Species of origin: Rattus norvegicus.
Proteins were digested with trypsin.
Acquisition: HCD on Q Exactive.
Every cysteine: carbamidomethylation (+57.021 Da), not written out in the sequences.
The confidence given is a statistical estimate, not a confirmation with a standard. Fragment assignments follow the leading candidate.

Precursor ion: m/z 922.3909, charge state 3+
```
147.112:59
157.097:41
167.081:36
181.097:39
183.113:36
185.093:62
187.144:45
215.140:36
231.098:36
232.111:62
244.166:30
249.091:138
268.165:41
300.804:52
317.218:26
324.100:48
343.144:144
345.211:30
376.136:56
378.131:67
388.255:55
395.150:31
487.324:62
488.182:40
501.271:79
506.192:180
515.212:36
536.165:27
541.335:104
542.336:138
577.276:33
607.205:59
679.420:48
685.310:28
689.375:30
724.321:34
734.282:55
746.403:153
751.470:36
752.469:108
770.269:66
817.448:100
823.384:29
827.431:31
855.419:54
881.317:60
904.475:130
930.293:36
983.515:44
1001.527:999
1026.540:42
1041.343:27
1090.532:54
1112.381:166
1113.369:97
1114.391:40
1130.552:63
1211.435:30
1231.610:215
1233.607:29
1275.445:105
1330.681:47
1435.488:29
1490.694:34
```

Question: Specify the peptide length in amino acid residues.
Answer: It has 25 residues.

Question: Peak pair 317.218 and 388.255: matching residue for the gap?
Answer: Observed difference: 71.037. Matching residue: alanine (A). Residue mass: 71.037.

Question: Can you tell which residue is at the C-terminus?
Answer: Lysine [K].

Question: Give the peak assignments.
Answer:
mz,ion
147.11,y1
185.09,b2-CH4SO
231.10,int. TE
244.17,y5 2+
249.09,b2
317.22,y3
324.10,int. YC
376.14,int. PMM[Oxidation]
378.13,b3
388.26,y4
487.32,y5
488.18,b4-H2O
501.27,y11 2+
506.19,b4
515.21,int. PSAGSD
536.17,int. PMM[Oxidation]C
607.21,int. PMM[Oxidation]CA
689.38,y7
734.28,b6
746.40,y8
770.27,int. PMM[Oxidation]CAY
817.45,y9
881.32,b7
904.48,y10
983.52,y11-H2O
1001.53,y11
1041.34,b8
1112.38,b9
1130.55,y12
1231.61,y13
1275.45,b10
1330.68,y14
1435.49,b11
1490.69,y15

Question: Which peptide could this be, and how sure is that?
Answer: M[Oxidation]TEQPMM[Oxidation]CAYCVTEPSAGSDVAGIK
How sure: good
Other possibilities: M[Oxidation]TEQPM[Oxidation]MCAYCVTEPSAGSDVAGIK [speculative]
The doubt is over which residue is modified.

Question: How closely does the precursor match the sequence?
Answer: The error is -0.5 ppm, given a calculated m/z of 922.3914.

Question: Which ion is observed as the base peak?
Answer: The peak at m/z 1001.527 comes from y11, that is, the last 11 residues (PSAGSDVAGIK), charge 1+.

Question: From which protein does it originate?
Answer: Medium-chain specific acyl-CoA dehydrogenase, mitochondrial (Acadm, P08503), residues 149 to 173.